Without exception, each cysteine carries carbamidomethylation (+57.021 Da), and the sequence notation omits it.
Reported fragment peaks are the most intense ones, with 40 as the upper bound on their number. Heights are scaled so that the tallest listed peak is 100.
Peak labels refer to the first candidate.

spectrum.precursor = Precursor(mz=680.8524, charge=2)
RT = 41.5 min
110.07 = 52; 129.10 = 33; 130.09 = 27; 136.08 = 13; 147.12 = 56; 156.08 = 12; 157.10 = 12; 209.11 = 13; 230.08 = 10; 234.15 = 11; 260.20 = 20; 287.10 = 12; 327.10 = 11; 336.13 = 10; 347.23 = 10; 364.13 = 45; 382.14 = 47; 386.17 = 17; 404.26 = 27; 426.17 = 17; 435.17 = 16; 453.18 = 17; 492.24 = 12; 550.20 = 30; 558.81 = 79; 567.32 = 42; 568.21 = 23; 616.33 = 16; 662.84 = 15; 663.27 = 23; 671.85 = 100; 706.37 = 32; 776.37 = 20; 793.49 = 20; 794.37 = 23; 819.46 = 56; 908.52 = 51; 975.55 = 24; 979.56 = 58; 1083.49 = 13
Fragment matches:
imm(H) 110.07
y1-H2O 129.10
y1-NH3 130.09
imm(Y) 136.08
y1 147.12
int. HA 209.11
y2 260.20
y3 347.23
b3-H2O 364.13
b3 382.14
y4 404.26
b4-H2O 435.17
b4 453.18
b5-H2O 550.20
y10++ 558.81
y5 567.32
b5 568.21
y11++ 616.33
p-H2O++ 671.85
b7-H2O 776.37
y7 793.49
y8 908.52
y9 979.56
b10-H2O 1083.49
Top hit: EDHADLIYGSIK (firm)
Modifications: none | Molecular formula: C60H93N15O21 | Error: +17.0 ppm | Explained intensity: 74% | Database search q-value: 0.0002 | Stretches of unproven order: none

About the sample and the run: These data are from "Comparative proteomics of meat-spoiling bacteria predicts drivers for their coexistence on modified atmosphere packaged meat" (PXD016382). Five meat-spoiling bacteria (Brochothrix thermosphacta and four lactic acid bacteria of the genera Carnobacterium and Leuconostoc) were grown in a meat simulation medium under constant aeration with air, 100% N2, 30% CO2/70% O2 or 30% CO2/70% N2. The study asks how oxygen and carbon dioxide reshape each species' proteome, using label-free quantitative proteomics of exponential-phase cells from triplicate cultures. Recorded for this sample: material: bacterial cells; medium: meat simulation medium; time: exponential growth phase. Peptides were generated by digestion with trypsin. Instrument: Q Exactive HF-X, HCD.